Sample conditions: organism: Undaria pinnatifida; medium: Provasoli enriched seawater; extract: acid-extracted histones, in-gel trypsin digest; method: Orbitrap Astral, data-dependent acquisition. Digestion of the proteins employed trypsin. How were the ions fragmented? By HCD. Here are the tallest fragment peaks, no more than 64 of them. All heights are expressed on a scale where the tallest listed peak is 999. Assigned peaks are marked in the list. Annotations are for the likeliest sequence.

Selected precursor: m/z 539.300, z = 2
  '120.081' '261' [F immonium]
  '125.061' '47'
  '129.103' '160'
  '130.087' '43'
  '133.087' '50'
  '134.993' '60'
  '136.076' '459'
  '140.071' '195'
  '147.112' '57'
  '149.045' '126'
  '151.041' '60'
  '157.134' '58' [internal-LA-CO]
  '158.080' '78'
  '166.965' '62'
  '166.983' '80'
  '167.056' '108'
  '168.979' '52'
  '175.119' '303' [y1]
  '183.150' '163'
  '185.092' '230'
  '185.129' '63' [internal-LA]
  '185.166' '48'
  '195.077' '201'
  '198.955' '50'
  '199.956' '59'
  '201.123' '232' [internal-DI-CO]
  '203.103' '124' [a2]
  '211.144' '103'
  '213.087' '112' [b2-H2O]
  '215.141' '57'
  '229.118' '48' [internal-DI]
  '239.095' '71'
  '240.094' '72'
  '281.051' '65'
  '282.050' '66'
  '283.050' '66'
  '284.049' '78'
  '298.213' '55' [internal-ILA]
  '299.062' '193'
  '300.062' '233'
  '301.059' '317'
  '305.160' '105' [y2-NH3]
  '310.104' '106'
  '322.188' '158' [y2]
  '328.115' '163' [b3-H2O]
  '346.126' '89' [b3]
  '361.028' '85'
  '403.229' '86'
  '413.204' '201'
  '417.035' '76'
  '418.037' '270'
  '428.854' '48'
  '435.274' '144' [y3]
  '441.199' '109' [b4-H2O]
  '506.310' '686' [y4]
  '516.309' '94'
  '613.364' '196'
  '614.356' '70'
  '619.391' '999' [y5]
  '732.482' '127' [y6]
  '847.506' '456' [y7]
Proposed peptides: {"ETDILALFR": "firm, 99%"}
Matched intensity: 46%
Cleavages seen: 7 of 8
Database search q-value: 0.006
Protein match: Ribulose bisphosphate carboxylase large chain (rbcL, A0A6B7IIP2)
Position in protein: 37-45